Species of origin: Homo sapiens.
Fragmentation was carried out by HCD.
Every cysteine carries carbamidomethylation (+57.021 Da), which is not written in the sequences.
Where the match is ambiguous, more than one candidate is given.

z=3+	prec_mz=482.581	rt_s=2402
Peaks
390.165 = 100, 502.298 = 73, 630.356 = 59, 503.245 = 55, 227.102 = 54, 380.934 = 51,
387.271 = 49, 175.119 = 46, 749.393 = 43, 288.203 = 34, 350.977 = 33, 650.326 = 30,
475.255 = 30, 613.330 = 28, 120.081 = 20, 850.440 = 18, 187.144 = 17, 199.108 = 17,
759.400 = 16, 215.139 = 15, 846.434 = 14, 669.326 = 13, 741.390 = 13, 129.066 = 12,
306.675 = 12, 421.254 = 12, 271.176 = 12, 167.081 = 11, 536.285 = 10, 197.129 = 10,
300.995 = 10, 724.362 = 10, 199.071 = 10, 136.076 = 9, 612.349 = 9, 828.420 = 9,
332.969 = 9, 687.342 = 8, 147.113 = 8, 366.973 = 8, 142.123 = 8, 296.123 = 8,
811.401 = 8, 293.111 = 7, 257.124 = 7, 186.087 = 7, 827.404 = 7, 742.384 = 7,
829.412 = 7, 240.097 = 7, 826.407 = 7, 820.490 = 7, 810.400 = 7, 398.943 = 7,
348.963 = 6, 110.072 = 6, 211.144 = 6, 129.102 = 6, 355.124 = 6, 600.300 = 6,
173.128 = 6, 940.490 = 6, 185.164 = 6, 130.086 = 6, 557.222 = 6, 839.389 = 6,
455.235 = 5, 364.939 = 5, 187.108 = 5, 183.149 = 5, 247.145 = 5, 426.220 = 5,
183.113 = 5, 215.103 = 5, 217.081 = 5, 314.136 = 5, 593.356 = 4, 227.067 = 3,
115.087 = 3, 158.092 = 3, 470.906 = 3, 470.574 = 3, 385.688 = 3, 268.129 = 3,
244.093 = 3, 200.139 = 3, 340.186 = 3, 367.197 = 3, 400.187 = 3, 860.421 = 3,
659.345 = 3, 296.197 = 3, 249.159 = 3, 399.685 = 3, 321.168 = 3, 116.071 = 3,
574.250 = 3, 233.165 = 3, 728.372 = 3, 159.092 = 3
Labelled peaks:
175.119 y(1)
288.203 y(2)
387.271 y(3)
502.298 y(4)
630.356 y(5)
759.400 y(6)
846.434 y(7)
227.102 b(2)
390.165 b(3)
503.245 b(4)
600.300 b(5)
158.092 y(1)-NH3
271.176 y(2)-NH3
612.349 y(5)-H2O
613.330 y(5)-NH3
306.675 y(5)-H2O²⁺
741.390 y(6)-H2O
828.420 y(7)-H2O
829.412 y(7)-NH3
669.326 b(6)-H2O
199.108 a(2)
475.255 a(4)
183.149 int. LP-CO
187.108 int. DV-CO
199.071 int. SE-H2O
211.144 int. LP
215.103 int. DV
217.081 int. SE
244.093 int. QD
293.111 int. EY
296.123 int. PSE-H2O
314.136 int. PSE
557.222 int. PSEQD
136.076 imm. Y
Possible identities:
- PEYLPSEQDVLR | confident, 99%
Molecular formula: C64H100N16O22
Calculated mass: 1444.7198 Da
Bond coverage: 10 of 11
Organism: Homo sapiens
Measured neutral mass: 1444.721 Da
Residues whose order the peaks leave open: P1-E2